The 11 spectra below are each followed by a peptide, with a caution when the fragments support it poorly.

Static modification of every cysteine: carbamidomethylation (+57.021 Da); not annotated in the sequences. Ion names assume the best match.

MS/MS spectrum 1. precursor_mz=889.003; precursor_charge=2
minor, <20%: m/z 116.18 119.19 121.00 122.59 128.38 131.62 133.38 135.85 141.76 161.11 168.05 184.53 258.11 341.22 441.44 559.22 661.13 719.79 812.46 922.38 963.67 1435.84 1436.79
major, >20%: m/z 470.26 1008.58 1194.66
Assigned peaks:
  812.46 y7+
  1008.58 y9+ +PV
  1194.66 y10+ +W
  1436.79 y12+ +EI
  341.22 b3+ +VIQ
  470.26 b4+ +E
  258.11 int(QE)
Suggested sequence: VIQEIWPVLSETLNK[Label:13C(6)15N(2)] - fairly confident, 90%
Calculated monoisotopic mass: 1775.9913 Da
Explained intensity: 66%
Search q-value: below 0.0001
Protein match: Transportin-3 (TNPO3, Q9Y5L0)
Location: 637-651
Protein's organism: Homo sapiens

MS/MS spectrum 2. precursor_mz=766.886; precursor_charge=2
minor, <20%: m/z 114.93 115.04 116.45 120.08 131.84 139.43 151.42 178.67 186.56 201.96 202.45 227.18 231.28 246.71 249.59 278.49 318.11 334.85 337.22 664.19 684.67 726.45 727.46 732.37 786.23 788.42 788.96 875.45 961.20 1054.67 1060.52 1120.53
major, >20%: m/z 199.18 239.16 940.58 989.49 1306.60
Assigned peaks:
  788.42 y6+
  875.45 y7+ +S
  989.49 y8+ +N
  1306.60 y11+ +GEM
  227.18 b2+ +LI
  1120.53 b10+
  199.18 a2+
  318.11 int(GEM)
  120.08 immonium F
Suggested sequence: LIGEMNSLFDEVR[Label:13C(6)15N(4)] - fairly confident, 90%
Calculated monoisotopic mass: 1531.7580 Da
Explained intensity: 51%
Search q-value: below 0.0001
Protein match: Syntaxin-18 (STX18, Q9P2W9)
Location: 242-254
Protein's organism: Homo sapiens

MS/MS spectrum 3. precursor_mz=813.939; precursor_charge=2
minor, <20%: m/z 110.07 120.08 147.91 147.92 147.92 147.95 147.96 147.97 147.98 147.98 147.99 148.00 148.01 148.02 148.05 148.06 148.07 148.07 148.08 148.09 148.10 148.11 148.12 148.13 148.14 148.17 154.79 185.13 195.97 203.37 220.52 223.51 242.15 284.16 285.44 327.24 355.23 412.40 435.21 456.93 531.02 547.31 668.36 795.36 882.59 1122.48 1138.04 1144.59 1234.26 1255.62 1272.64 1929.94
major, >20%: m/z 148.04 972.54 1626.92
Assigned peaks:
  185.13 y1+ +R[Label:13C(6)15N(4)]
  972.54 y8+
  1144.59 y10+ +GD
  1272.64 y11+ +Q
  242.15 b3+ +LGA
  355.23 b4+ +L
  1255.62 y11-NH3+
  327.24 a4+
Suggested sequence: LGALQGDPEALTLYR[Label:13C(6)15N(4)] - fairly confident, 85%
Calculated monoisotopic mass: 1625.8652 Da
Explained intensity: 18%
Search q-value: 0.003
Protein match: Vacuolar protein sorting-associated protein 18 homolog (VPS18, Q9P253)
Location: 503-517
Protein's organism: Homo sapiens

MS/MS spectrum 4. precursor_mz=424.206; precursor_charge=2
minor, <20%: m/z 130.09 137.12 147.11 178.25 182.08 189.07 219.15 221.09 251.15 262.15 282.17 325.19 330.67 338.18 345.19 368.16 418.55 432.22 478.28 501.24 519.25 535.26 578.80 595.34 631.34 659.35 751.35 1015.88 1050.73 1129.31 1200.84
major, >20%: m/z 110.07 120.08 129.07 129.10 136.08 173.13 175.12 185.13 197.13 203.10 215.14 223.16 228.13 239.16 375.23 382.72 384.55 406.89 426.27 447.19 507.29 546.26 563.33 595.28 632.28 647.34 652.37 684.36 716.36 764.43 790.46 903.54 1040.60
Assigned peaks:
  185.13 y1+ +R[Label:13C(6)15N(4)]
  447.19 y3+ +M[Oxidation]D
  546.26 y4+ +V
  659.35 y5+ +L
  716.36 y6+ +G
  189.07 b2+ +MG
  595.34 y5-CH4SO+
  652.37 y6-CH4SO+
Suggested sequence: MGLVM[Oxidation]DR[Label:13C(6)15N(4)] - fairly confident, 90%
Calculated monoisotopic mass: 846.3967 Da
Explained intensity: 15%
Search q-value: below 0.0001
Protein match: Heterogeneous nuclear ribonucleoprotein M (HNRNPM, P52272)
Location: 437-443
Protein's organism: Homo sapiens

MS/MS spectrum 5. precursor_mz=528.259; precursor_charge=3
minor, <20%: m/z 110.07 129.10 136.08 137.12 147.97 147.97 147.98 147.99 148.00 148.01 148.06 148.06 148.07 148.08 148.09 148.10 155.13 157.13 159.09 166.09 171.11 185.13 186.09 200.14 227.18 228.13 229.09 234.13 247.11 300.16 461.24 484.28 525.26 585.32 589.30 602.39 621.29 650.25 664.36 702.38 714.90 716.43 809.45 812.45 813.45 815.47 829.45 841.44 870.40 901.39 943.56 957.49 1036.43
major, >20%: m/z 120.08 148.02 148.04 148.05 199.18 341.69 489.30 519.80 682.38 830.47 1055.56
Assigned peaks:
  185.13 y1+ +R[Label:13C(6)15N(4)]
  484.28 y4+ +GLE
  585.32 y5+ +T
  682.38 y6+ +P
  341.69 y6++
  525.26 b4+
  901.39 b7+ +NFD
  664.36 y6-H2O+
  234.13 b2-H2O+
  621.29 b5-H2O+
  300.16 int(GLE)
  120.08 immonium F
  159.09 immonium W
Suggested sequence: DK[Label:13C(6)15N(2)]WSNFDPTGLER[Label:13C(6)15N(4)] - fairly confident, 90%
Calculated monoisotopic mass: 1581.7542 Da
Explained intensity: 23%
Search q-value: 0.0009

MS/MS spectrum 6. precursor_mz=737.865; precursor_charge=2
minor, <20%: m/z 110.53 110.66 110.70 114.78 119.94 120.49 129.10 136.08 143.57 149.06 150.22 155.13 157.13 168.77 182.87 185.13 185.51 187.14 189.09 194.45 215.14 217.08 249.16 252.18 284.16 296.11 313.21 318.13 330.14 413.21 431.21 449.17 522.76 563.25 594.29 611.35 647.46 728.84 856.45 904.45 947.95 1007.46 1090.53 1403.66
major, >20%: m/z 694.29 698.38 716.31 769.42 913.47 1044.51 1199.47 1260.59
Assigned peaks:
  185.13 y1+ +R[Label:13C(6)15N(4)]
  611.35 y5+
  698.38 y6+ +S
  769.42 y7+ +A
  856.45 y8+ +S
  913.47 y9+ +G
  1044.51 y10+ +M
  522.76 y10++
  1260.59 y12+ +SE
  215.14 b2+ +IT
  431.21 b4+ +SE
  284.16 b3-H2O+
  413.21 b4-H2O+
  187.14 a2+
  189.09 int(TS)
  217.08 int(SE)
  318.13 int(TSE)
  449.17 int(TSEM)
Suggested sequence: ITSEMGSASQANIR[Label:13C(6)15N(4)] - confident, 99%
Calculated monoisotopic mass: 1473.7121 Da
Explained intensity: 55%
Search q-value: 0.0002
Protein match: HEAT repeat-containing protein 1 (HEATR1, Q9H583)
Location: 1792-1805
Protein's organism: Homo sapiens

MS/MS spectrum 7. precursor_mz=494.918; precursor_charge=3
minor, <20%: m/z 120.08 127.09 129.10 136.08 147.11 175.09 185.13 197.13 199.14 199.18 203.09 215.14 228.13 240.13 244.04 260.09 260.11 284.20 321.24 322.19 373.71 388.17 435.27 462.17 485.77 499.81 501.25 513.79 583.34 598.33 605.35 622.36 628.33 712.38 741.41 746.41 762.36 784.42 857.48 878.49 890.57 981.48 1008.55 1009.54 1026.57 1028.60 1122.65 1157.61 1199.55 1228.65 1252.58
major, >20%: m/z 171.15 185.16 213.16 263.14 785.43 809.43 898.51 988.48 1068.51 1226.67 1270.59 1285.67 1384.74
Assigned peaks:
  185.13 y1+ +R[Label:13C(6)15N(4)]
  322.19 y2+ +H
  435.27 y3+ +L
  598.33 y4+ +Y
  712.38 y5+ +N
  809.43 y6+ +P
  981.48 y8+ +GD
  1068.51 y9+ +S
  1199.55 y10+ +M
  1270.59 y11+ +A
  213.16 b2+ +VL
  284.20 b3+ +A
  1252.58 y11-H2O+
  185.16 a2+
  260.09 int(SGD)
  136.08 immonium Y
Suggested sequence: VLAMSGDPNYLHR[Label:13C(6)15N(4)] - confident, 99%
Calculated monoisotopic mass: 1481.7325 Da
Explained intensity: 36%
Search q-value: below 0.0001
Protein match: Serine/threonine-protein phosphatase 2A 65 kDa regulatory subunit A alpha isoform (PPP2R1A, P30153)
Location: 486-498
Protein's organism: Homo sapiens

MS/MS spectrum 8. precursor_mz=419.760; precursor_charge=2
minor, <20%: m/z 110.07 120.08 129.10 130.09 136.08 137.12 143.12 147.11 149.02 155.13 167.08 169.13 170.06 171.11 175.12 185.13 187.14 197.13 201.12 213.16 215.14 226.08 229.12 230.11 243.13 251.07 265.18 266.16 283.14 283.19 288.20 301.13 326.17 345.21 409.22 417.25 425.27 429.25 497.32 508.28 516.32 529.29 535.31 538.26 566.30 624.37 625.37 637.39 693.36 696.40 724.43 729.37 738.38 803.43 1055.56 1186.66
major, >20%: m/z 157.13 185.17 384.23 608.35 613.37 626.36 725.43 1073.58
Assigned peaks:
  155.13 y1+ +K[Label:13C(6)15N(2)]
  283.19 y2+ +Q
  384.23 y3+ +T
  497.32 y4+ +L
  626.36 y5+ +E
  725.43 y6+ +V
  213.16 b2+ +LV
  137.12 y1-H2O+
  265.18 y2-H2O+
  266.16 y2-NH3+
  608.35 y5-H2O+
  185.17 a2+
  187.14 int(LT-CO)
  197.13 int(LT-H2O)
  201.12 int(VE-CO)
  215.14 int(LT)
  229.12 int(VE)
  230.11 int(TQ)
  243.13 int(EL)
Suggested sequence: LVELTQK[Label:13C(6)15N(2)] - confident, 99%
Calculated monoisotopic mass: 837.5051 Da
Explained intensity: 49%
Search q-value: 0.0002

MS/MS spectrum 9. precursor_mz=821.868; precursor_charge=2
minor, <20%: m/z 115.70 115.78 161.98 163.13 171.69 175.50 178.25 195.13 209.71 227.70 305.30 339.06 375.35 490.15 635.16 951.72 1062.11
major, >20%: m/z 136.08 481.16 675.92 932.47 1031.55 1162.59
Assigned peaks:
  932.47 y7+
  1031.55 y8+ +V
  1162.59 y9+ +M
  481.16 b4+
  136.08 immonium Y
Suggested sequence: SDYDMVDYLNELR[Label:13C(6)15N(4)] - leaning, 75%

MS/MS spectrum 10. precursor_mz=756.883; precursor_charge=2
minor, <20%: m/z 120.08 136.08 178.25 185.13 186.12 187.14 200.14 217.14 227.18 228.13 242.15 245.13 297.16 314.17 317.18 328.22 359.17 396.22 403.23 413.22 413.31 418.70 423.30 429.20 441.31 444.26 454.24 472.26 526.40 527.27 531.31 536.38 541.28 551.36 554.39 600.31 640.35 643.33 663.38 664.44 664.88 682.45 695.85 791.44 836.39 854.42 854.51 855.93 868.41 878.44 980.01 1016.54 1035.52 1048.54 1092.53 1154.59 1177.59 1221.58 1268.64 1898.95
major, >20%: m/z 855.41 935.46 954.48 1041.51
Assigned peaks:
  185.13 y1+ +R[Label:13C(6)15N(4)]
  314.17 y2+ +E
  429.20 y3+ +D
  643.33 y5+ +TI
  855.41 y7+ +PD
  954.48 y8+ +V
  1041.51 y9+ +S
  1154.59 y10+ +L
  1268.64 y11+ +N
  245.13 b2+ +MI
  359.17 b3+ +N
  472.26 b4+ +L
  541.28 b5-H2O+
  640.35 b6-H2O+
  217.14 a2+
  444.26 a4+
  200.14 int(IN-CO)
  228.13 int(IN)
Suggested sequence: MINLSVPDTIDER[Label:13C(6)15N(4)] - confident, 99%
Calculated monoisotopic mass: 1511.7529 Da
Explained intensity: 58%
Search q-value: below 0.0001

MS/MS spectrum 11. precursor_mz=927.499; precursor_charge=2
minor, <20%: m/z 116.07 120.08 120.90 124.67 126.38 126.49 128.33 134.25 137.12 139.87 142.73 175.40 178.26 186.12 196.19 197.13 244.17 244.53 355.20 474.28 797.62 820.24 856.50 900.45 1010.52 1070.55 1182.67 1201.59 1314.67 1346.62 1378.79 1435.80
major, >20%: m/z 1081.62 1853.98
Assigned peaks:
  474.28 y4+
  856.50 y8+
  1081.62 y10+ +PQ
  1182.67 y11+ +T
  1378.79 y13+ +PV
  1435.80 y14+ +G
  137.12 y1-H2O+
  1853.98 precursor+
  355.20 int(GPVT)
  120.08 immonium F
Suggested sequence: FPSSGPVTPQPTALTFAK[Label:13C(6)15N(2)] - fairly confident, 90%
Calculated monoisotopic mass: 1852.9814 Da
Explained intensity: 61%
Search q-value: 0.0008
Protein match: Lipid droplet-regulating VLDL assembly factor AUP1 (AUP1, Q9Y679)
Location: 360-377
Protein's organism: Homo sapiens

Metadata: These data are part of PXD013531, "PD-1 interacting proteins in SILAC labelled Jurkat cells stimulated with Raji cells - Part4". Sample: Homo sapiens. The study identifies proteins that interact with PD-1 in Jurkat T cells expressing Twin-Strep-tagged PD-1 after contact with SILAC heavy-labelled Raji B cells, expressing or lacking PD-L1, that present the superantigen SEE. Cells were analysed before stimulation and after 2 min of stimulation, in three independent replicates. Jurkat-PD-1-OST cells mixed with SILAC heavy (Lys8/Arg10) Raji cells plus SEE, lysed in n-dodecyl-β-maltoside, Strep-Tactin affinity purification, trypsin digestion; Orbitrap Fusion Lumos HCD data-dependent acquisition. Enzymatic digestion was performed using trypsin. Tandem mass spectra were obtained on Orbitrap Fusion Lumos. The software merged each recognised isotope cluster into one peak at charge 1.